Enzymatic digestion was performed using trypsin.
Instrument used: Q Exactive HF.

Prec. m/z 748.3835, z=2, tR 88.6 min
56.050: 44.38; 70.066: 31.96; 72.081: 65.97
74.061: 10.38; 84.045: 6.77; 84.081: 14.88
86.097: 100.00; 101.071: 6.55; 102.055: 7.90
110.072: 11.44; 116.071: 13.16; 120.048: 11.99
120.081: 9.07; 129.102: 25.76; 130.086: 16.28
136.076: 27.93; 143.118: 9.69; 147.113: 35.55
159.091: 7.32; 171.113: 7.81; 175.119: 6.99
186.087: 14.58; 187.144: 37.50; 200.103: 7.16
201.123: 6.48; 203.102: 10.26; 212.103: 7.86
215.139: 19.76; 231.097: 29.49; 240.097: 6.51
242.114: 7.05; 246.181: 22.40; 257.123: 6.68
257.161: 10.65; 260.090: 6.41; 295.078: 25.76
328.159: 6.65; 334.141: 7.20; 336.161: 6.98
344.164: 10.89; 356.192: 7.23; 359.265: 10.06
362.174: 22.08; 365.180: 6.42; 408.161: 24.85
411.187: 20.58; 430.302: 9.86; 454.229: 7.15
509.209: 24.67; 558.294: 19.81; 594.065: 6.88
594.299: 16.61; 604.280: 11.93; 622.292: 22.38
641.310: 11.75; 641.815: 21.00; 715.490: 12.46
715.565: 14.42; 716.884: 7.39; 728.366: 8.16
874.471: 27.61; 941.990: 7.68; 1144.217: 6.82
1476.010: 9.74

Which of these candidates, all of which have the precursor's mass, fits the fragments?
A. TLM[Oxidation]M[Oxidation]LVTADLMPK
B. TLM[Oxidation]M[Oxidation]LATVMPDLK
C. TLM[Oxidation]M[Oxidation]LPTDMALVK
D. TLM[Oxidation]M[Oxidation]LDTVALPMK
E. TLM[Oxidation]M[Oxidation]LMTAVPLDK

Answer C: TLM[Oxidation]M[Oxidation]LPTDMALVK. A count of matched b and y ions gives 7 for A, 7 for B, 10 for C, 7 for D and 7 for E.

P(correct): 0.99
Identified fragments:
70.066: imm(P)
72.081: imm(V)
74.061: a1
84.081: imm(K-NH3)
86.097: imm(L/I)
129.102: y1-H2O
130.086: y1-NH3
147.113: y1
187.144: a2
215.139: b2
246.181: y2
295.078: internal-M[Oxidation]M[Oxidation]
344.164: b3-H2O
359.265: y3
362.174: b3
408.161: internal-LM[Oxidation]M[Oxidation]
430.302: y4
509.209: b4
558.294: b5-CH4SO
594.299: a5
604.280: b5-H2O
622.292: b5
641.310: y11^2
874.471: y8